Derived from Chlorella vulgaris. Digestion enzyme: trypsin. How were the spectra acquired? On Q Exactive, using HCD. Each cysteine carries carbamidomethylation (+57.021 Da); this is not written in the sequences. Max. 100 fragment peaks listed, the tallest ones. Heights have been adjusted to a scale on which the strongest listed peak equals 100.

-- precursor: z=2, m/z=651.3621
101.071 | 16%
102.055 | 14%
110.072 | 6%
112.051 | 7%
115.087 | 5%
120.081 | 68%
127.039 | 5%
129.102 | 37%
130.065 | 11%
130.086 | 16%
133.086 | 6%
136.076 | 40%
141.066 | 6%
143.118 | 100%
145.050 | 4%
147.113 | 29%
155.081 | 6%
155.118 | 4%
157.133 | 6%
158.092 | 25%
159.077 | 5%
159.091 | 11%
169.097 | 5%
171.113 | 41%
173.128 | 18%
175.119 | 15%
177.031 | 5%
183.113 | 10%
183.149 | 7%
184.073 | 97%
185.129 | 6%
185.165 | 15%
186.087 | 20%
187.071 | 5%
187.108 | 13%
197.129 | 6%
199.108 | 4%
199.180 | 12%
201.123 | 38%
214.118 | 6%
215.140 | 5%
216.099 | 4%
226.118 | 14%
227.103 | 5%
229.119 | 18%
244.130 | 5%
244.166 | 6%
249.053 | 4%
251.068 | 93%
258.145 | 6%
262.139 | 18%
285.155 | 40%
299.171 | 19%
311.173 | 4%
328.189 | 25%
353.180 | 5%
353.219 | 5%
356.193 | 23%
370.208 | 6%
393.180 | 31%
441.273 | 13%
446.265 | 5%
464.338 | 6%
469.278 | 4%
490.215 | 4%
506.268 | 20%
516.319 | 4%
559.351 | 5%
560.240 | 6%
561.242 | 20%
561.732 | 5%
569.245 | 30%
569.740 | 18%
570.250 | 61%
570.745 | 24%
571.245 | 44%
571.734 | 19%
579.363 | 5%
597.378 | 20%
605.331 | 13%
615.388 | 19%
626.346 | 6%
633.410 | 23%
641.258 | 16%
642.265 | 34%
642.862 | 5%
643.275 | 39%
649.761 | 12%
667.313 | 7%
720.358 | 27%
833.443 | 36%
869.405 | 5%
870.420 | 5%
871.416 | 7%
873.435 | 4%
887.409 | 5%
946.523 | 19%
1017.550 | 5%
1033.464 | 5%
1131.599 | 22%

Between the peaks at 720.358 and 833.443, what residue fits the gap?
A difference of 113.085 is observed; it matches leucine or isoleucine (L/I), residue mass 113.084.

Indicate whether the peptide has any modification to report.
No, there is none to report.

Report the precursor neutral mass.
1300.710 Da, from (m/z − 1.00728) × 2.

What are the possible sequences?
AVNALLDVIMDK
Certainty: 99%

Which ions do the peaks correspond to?
mz,ion
129.102,y1-H2O
130.086,y1-NH3
143.118,a2
147.113,y1
171.113,b2
244.130,y2-H2O
262.139,y2
285.155,b3
299.171,NAL internal
328.189,LDV internal
356.193,b4
393.180,y3
441.273,LLDV internal
469.278,b5
506.268,y4
605.331,y5
720.358,y6
833.443,y7
946.523,y8
1131.599,y10

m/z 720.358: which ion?
mz=720.358; ion=y6; description=the last 6 residues (DVIMDK), charge 1+

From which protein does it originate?
Uncharacterized protein (D9Q98_005558, A0A9D4TM70), residues 66 to 77.

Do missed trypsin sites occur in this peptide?
No missed cleavages.